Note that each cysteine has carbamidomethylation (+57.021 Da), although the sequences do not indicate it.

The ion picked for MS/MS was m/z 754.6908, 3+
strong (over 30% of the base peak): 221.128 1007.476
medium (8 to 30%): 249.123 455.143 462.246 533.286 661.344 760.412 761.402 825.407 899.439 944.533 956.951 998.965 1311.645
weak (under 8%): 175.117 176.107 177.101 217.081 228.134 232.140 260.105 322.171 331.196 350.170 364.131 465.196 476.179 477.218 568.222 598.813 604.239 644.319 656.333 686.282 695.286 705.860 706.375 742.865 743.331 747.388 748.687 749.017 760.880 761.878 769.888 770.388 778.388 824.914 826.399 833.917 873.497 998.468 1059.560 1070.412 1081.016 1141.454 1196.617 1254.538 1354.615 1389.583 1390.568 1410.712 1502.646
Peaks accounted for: 175.117 -> y1 +R; 232.140 -> y2 +G; 462.246 -> y4 +MV; 533.286 -> y5 +A; 661.344 -> y6 +Q; 760.412 -> y7 +V; 873.497 -> y8 +L; 944.533 -> y9 +A; 1059.560 -> y10 +D; 1196.617 -> y11 +H; 598.813 -> y11 2+; 1311.645 -> y12 +D; 1410.712 -> y13 +V; 705.860 -> y13 2+; 769.888 -> y14 2+ +Q; 833.917 -> y15 2+ +Q; 899.439 -> y16 2+ +M; 956.951 -> y17 2+ +D; 1007.476 -> y18 2+ +T; 1081.016 -> y19 2+ +F; 249.123 -> b2 +TF; 350.170 -> b3 +T; 465.196 -> b4 +D; 1389.583 -> b12; 695.286 -> b12 2+; 1502.646 -> b13 +L; 644.319 -> y6-NH3; 760.880 -> y14-H2O 2+; 824.914 -> y15-H2O 2+; 825.407 -> y15-NH3 2+; 998.468 -> y18-H2O 2+; 998.965 -> y18-NH3 2+; 686.282 -> b12-H2O 2+; 221.128 -> a2; 748.687 -> precursor-H2O 3+; 749.017 -> precursor-NH3 3+; 217.081 -> int TD; 228.134 -> int QV; 260.105 -> int MQ; 476.179 -> int TDMQ; 770.388 -> y14 2+ M+1
Best hit: TFTDMQQVDHDALVQAMVGR, very strong
PTMs: none; Calculated monoisotopic mass: 2261.0569 Da; Precursor mass error: -2.8 ppm; Bonds covered: 18 of 19; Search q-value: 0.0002; Organism: Escherichia coli; Measured neutral mass: 2261.051 Da; Order not fixed by the main ion series: M17-V18

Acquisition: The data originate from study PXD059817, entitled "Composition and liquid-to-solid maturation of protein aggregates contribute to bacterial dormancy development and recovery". Material from Escherichia coli was analysed. Sample conditions: material: cells; extract: insoluble protein aggregates (detergent-washed pellet). enzyme=trypsin. Spectrometer: Q Exactive HF.